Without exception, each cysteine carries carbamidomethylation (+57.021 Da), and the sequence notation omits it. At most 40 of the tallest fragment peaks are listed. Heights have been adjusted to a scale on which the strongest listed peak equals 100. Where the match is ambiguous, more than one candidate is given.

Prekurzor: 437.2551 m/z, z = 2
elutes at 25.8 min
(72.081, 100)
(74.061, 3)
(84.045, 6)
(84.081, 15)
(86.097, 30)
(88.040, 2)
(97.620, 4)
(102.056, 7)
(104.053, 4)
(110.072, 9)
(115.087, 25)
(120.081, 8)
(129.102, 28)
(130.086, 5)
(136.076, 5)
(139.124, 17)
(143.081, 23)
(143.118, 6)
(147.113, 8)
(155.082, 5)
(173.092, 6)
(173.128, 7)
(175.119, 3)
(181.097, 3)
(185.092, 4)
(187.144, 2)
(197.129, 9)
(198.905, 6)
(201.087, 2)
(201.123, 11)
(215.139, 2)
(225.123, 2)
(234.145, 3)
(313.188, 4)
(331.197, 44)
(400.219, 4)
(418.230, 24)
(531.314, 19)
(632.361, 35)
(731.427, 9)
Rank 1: AAVTLSPSK
Match confidence: high, 99%
PTMs: none; Share of listed intensity explained: 81%; Cleavages seen: 7 of 8; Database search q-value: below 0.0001; Protein's organism: Schistosoma mansoni; Residues whose order the peaks leave open: none
Marked peaks:
(72.081, 100) imm V
(74.061, 3) imm T
(84.045, 6) ?
(84.081, 15) imm K-NH3
(86.097, 30) imm L/I
(88.040, 2) ?
(97.620, 4) ?
(102.056, 7) ?
(104.053, 4) ?
(110.072, 9) ?
(115.087, 25) a2
(120.081, 8) ?
(129.102, 28) y1-H2O
(130.086, 5) y1-NH3
(136.076, 5) ?
(139.124, 17) ?
(143.081, 23) b2
(143.118, 6) ?
(147.113, 8) y1
(155.082, 5) ?
(173.092, 6) ?
(173.128, 7) internal VT-CO
(175.119, 3) ?
(181.097, 3) ?
(185.092, 4) internal SP
(187.144, 2) internal TL-CO
(197.129, 9) internal TL-H2O
(198.905, 6) ?
(201.087, 2) ?
(201.123, 11) internal VT
(215.139, 2) internal TL
(225.123, 2) ?
(234.145, 3) y2
(313.188, 4) y3-H2O
(331.197, 44) y3
(400.219, 4) y4-H2O
(418.230, 24) y4
(531.314, 19) y5
(632.361, 35) y6
(731.427, 9) y7

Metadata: The biological source of the sample is Schistosoma mansoni. Experimental condition: material: esophageal fragment; time: adult, 45 days after mouse infection. Proteins were digested with trypsin.